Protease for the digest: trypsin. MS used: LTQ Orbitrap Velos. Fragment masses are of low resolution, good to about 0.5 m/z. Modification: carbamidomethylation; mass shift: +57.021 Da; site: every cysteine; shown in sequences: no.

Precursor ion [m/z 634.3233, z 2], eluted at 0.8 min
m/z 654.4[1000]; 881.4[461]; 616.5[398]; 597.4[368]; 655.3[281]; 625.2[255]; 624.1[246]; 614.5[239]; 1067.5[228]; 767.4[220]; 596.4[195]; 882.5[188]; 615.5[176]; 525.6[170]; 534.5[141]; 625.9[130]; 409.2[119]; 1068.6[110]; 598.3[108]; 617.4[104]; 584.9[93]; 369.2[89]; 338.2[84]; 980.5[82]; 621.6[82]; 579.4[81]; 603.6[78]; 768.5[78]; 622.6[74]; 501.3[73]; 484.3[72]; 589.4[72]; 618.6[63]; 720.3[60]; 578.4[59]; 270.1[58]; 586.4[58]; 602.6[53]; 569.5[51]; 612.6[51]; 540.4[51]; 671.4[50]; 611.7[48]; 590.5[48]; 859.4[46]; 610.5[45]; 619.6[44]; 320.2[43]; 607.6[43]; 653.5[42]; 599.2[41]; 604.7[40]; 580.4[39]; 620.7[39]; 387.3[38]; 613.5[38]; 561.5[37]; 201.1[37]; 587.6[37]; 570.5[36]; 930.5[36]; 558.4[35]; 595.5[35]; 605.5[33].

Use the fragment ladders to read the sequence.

The neutral mass calculated from the precursor m/z 634.3233 and charge 2+ is 1266.632 Da.

y ladder from the C-terminus, baseline water + proton = 19.018:
y2 338.2: +319.2 = tentatively R + Y, order unknown
y3 409.2: +71.0 = A
y4 540.4: +131.2 = M
y5 597.4: +57.0 = G
y6 654.4: +57.0 = G
y7 767.4: +113.0 = L/I
y8 881.4: +114.0 = N
y9 980.5: +99.1 = V
y10 1067.5: +87.0 = S
From the final y ion to the whole peptide (MH+): 200.1 = tentatively A + E, or L/I + S, or T + V, order unknown

b ladder (N-terminus first), start = proton (1.007):
b2 201.1: +200.1 = tentatively A + E, or L/I + S, or T + V, order unknown
b 387.3: +186.2 = tentatively W, or A + D, or E + G, or S + V, order unknown
b 501.3: +114.0 = N
b 614.5: +113.2 = L/I
b 671.4: +56.9 = G
b 859.4: +188.0 = tentatively G + M, or S + T, order unknown
b 930.5: +71.1 = A
The last b ion falls 319.1 short of MH+ minus water, which corresponds to tentatively R + Y, order unknown

These singly charged ions give only part of the sequence: <gap 200.1>SVNLGGMA<gap 319.2>. L = Leu or Ile.

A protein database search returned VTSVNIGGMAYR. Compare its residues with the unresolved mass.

Gap 200.1 -> VT (200.116)
Gap 319.2 -> YR (319.164)
Its calculated mass is 1266.639 Da, and the precursor gives 1266.632.

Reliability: 0.99
Fragment ions:
y2+: 338.2
y3+: 409.2
y4+: 540.4
y5+: 597.4
y6+: 654.4
y7+: 767.4
y8+: 881.4
y9+: 980.5
y10+: 1067.5
y10++: 534.5
y11++: 584.9
b2+: 201.1
b4+: 387.3
b5+: 501.3
b6+: 614.5
b7+: 671.4
b9+: 859.4
b10+: 930.5
y2-H2O+: 320.2
y5-H2O+: 579.4
b3-H2O+: 270.1
b4-H2O+: 369.2
b5-NH3+: 484.3
b6-H2O+: 596.4
b7-H2O+: 653.5
a6+: 586.4
prec-H2O++: 625.2
y5-H2O+ isotope: 580.4
y5+ isotope: 598.3
y6+ isotope: 655.3
y7+ isotope: 768.5
y8+ isotope: 882.5
y10+ isotope: 1068.6